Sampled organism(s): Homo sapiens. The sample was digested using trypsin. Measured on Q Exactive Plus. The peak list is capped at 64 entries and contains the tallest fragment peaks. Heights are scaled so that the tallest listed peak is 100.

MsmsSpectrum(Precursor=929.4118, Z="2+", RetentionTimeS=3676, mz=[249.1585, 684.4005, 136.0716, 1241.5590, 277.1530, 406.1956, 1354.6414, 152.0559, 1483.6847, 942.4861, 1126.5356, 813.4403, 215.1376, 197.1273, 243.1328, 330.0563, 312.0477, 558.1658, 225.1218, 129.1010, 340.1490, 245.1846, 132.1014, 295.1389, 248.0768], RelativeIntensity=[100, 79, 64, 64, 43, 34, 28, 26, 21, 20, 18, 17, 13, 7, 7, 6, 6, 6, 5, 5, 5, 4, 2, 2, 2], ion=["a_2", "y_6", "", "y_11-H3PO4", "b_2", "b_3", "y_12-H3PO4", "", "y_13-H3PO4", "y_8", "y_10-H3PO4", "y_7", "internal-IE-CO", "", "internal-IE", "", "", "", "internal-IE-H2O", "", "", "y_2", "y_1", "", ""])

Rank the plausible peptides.
YIEIDS(+79.97)DEEPRGELL
Posterior probability: 99%
Also possible: none in contention

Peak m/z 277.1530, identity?
Identity of m/z 277.1530: b_2 - the first 2 residues (YI), charge 1+.

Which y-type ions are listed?
y1, y2, y6, y7 and y8.